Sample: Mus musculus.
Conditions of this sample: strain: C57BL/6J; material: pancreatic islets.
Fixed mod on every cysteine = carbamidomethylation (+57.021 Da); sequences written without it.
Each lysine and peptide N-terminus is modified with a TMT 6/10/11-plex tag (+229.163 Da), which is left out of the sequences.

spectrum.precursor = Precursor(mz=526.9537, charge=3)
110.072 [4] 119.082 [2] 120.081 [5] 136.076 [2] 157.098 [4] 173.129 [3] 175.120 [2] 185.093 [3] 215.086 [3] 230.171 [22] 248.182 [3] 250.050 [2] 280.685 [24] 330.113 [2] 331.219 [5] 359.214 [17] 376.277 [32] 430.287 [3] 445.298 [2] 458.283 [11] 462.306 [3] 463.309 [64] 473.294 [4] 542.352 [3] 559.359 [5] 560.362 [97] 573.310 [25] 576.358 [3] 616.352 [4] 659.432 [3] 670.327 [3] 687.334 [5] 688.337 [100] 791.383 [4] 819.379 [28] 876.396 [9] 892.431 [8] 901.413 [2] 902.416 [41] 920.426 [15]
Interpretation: EVDN(deam)MTVPSK
Probability correct: 99%
Also possible: n/a
PTMs: deamidation on N4
Theoretical neutral mass: 1577.8377 Da
Matched intensity: 89%
Protein: Solute carrier family 12 member 6 (Slc12a6, Q924N4)
Location: 395-404
Protein's organism: Mus musculus
Neutral mass: 1577.839 Da
Residues the ladder does not order: none
Fragment ions:
110.072 [4] [?] 119.082 [2] [?] 120.081 [5] [?] 136.076 [2] [?] 157.098 [4] [int. PS-CO] 173.129 [3] [?] 175.120 [2] [?] 185.093 [3] [int. PS] 215.086 [3] [?] 230.171 [22] [intact tag] 248.182 [3] [?] 250.050 [2] [?] 280.685 [24] [y3++] 330.113 [2] [?] 331.219 [5] [a1] 359.214 [17] [b1] 376.277 [32] [y1] 430.287 [3] [a2] 445.298 [2] [y2-H2O] 458.283 [11] [b2] 462.306 [3] [?] 463.309 [64] [y2] 473.294 [4] [?] 542.352 [3] [y3-H2O] 559.359 [5] [?] 560.362 [97] [y3] 573.310 [25] [b3] 576.358 [3] [?] 616.352 [4] [?] 659.432 [3] [y4] 670.327 [3] [b4-H2O] 687.334 [5] [?] 688.337 [100] [b4] 791.383 [4] [a5] 819.379 [28] [b5] 876.396 [9] [?] 892.431 [8] [a6] 901.413 [2] [?] 902.416 [41] [b6-H2O] 920.426 [15] [b6]